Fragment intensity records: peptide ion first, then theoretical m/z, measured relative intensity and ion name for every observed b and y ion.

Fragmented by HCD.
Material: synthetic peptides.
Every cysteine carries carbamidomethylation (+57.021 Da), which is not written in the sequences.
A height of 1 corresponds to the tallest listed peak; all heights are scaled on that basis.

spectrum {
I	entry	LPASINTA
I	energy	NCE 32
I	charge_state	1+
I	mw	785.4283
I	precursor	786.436
211.144	0.329 [b2]
282.181	0.271 [b3]
305.146	0.177 [y3]
369.213	1.000 [b4]
482.297	0.188 [b5]
596.340	0.259 [b6]
673.352	0.388 [y7]
697.388	0.153 [b7]
}

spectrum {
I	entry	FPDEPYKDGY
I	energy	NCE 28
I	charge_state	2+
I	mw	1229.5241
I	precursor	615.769
182.081	0.180 [y1]
239.103	0.060 [y2]
245.128	0.090 [b2]
354.130	0.050 [y3]
360.155	0.090 [b3]
371.674	0.040 [y6++]
482.225	0.110 [y4]
489.198	0.190 [b4]
496.722	0.060 [b8++]
525.232	0.050 [b9++]
542.235	1.000 [y9++]
586.251	0.010 [b5]
645.288	0.040 [y5]
742.341	0.560 [y6]
749.314	0.040 [b6]
871.383	0.110 [y7]
877.409	0.070 [b7]
986.410	0.280 [y8]
992.436	0.020 [b8]
1049.457	0.050 [b9]
1083.463	0.110 [y9]
}

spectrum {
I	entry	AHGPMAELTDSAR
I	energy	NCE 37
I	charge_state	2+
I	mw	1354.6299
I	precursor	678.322
175.119	0.160 [y1]
209.103	1.000 [b2]
266.125	0.290 [b3]
333.188	0.310 [y3]
448.215	0.030 [y4]
549.263	0.070 [y5]
642.804	0.090 [y12++]
662.347	0.140 [y6]
791.389	0.160 [y7]
862.427	0.190 [y8]
993.467	0.140 [y9]
1090.520	0.410 [y10]
1147.541	0.920 [y11]
}